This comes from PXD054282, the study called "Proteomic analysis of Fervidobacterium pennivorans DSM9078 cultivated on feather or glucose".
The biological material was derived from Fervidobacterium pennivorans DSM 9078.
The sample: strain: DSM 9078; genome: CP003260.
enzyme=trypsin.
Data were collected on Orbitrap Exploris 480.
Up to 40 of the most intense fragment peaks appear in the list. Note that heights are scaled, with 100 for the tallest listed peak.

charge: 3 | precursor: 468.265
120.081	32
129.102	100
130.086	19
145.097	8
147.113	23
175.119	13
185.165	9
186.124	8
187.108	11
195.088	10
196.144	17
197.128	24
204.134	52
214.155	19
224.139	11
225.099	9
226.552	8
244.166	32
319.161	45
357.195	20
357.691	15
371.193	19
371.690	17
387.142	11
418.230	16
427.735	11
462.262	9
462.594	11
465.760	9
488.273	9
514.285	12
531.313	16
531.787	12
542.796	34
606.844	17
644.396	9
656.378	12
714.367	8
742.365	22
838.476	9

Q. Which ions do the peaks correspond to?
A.
129.102 → y1-H2O
204.134 → y2
319.161 → y3
147.113 → y1
742.365 → b7-NH3
371.193 → b7-H2O^2
214.155 → a2
130.086 → y1-NH3
418.230 → y4
531.313 → y5
514.285 → y5-NH3
531.787 → y10^2
187.108 → y2-NH3
462.594 → prec-H2O^3 13C
427.735 → b8-H2O^2
224.139 → b2-H2O
195.088 → int HG
462.262 → prec-H2O^3
838.476 → y8
225.099 → int SH
644.396 → y6
488.273 → y9^2
186.124 → y2-H2O

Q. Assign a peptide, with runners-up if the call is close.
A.
  QLVSHGHILVN[Deamidated]GK (confidence 99%)

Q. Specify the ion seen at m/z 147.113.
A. m/z 147.113 is y1: the last residue (K), charge 1+.

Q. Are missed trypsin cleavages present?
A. Zero.

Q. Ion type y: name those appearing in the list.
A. y1, y2, y3, y4, y5, y6, y8, y9 and y10.